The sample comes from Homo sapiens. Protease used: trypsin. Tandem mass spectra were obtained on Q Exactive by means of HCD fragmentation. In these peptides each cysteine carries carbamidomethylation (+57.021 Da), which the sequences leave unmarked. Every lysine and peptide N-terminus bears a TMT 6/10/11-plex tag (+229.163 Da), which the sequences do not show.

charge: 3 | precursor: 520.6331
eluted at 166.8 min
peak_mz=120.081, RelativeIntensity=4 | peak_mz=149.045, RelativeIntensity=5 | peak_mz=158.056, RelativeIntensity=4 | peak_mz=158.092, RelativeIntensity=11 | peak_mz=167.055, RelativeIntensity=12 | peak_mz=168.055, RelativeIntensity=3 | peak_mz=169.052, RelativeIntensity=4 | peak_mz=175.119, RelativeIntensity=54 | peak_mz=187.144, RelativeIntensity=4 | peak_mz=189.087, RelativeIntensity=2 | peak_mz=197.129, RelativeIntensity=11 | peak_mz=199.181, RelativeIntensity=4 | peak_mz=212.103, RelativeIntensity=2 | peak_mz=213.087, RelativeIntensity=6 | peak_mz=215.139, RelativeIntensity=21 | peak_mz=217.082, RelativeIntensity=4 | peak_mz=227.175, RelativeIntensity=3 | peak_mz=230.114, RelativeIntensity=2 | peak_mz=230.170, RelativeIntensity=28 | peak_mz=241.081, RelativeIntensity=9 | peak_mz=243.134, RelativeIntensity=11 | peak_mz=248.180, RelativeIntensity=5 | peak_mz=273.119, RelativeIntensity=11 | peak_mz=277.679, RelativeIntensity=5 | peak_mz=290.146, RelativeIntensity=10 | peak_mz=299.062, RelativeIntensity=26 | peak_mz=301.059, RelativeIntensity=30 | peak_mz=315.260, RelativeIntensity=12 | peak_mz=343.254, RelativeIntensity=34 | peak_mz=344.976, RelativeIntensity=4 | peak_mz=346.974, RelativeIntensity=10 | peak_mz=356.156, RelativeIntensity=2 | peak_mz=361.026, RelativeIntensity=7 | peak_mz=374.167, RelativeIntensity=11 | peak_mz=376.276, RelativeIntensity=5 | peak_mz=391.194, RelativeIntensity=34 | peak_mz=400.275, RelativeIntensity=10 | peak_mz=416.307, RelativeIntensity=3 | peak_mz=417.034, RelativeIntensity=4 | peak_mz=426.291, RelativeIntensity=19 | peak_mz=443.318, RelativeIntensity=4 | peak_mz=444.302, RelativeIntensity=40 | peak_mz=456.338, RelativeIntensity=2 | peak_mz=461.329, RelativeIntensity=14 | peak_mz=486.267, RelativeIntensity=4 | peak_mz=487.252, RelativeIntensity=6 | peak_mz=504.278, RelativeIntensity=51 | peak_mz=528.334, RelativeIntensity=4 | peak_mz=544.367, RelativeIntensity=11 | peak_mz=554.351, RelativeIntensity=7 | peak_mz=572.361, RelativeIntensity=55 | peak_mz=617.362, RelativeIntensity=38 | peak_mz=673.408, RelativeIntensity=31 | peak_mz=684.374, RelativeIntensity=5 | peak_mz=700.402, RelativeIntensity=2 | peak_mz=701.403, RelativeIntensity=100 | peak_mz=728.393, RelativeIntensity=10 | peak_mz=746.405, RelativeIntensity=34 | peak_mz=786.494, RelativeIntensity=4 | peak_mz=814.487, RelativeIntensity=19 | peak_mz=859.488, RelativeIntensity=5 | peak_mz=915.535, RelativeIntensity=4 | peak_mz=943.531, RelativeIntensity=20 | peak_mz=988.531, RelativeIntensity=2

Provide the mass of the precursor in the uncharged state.
The expression (m/z − 1.00728) × 3 evaluates to 1558.877 Da.

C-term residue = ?
Residue: arginine (R).

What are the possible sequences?
LTQELEILTDR
Assignment confidence: high

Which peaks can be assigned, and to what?
158.092 [y1-NH3+] | 175.119 [y1+] | 187.144 [int. LT-CO] | 189.087 [int. TD-CO] | 197.129 [int. LT-H2O] | 199.181 [int. IL-CO] | 212.103 [int. TQ-H2O] | 215.139 [int. LT] | 217.082 [int. TD] | 227.175 [int. IL] | 230.114 [int. TQ] | 230.170 [tag ion] | 243.134 [int. EL] | 273.119 [y2-NH3+] | 290.146 [y2+] | 315.260 [a1+] | 343.254 [b1+] | 374.167 [y3-NH3+] | 391.194 [y3+] | 416.307 [a2+] | 426.291 [b2-H2O+] | 444.302 [b2+] | 486.267 [y4-H2O+] | 487.252 [y4-NH3+] | 504.278 [y4+] | 544.367 [a3+] | 554.351 [b3-H2O+] | 572.361 [b3+] | 617.362 [y5+] | 673.408 [a4+] | 684.374 [b4-NH3+] | 701.403 [b4+] | 728.393 [y6-H2O+] | 746.405 [y6+] | 786.494 [a5+] | 814.487 [b5+] | 859.488 [y7+] | 915.535 [a6+] | 943.531 [b6+] | 988.531 [y8+]

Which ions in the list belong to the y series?
y1, y2, y3, y4, y5, y6, y7 and y8.

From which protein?
Guanylate cyclase soluble subunit beta-1 (GUCY1B1, Q02153), residues 365 to 375.